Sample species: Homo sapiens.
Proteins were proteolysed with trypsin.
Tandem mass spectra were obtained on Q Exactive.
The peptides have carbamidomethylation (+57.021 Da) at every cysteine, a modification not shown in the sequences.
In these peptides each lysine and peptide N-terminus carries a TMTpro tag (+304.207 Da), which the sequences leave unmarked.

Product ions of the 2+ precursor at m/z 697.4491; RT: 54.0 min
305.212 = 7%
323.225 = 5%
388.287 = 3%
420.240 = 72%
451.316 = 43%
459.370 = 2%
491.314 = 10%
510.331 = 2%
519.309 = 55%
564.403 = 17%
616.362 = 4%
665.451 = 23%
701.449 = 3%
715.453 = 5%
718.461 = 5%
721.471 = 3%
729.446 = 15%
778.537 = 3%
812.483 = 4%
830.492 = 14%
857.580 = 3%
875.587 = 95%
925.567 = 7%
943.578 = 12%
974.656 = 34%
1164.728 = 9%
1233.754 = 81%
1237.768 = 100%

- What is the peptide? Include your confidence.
  DVPLTIK, probability 0.99

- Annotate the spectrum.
  875.587 = y5+, 420.240 = b1+, 519.309 = b2+, 451.316 = y1+, 974.656 = y6+, 665.451 = y3+, 564.403 = y2+, 729.446 = b4+, 830.492 = b5+, 943.578 = b6+, 491.314 = a2+, 305.212 = whole tag, 925.567 = b6-H2O+, 812.483 = b5-H2O+, 616.362 = b3+, 778.537 = y4+, 857.580 = y5-H2O+, 701.449 = a4+

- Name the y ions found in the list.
  y1, y2, y3, y4, y5 and y6.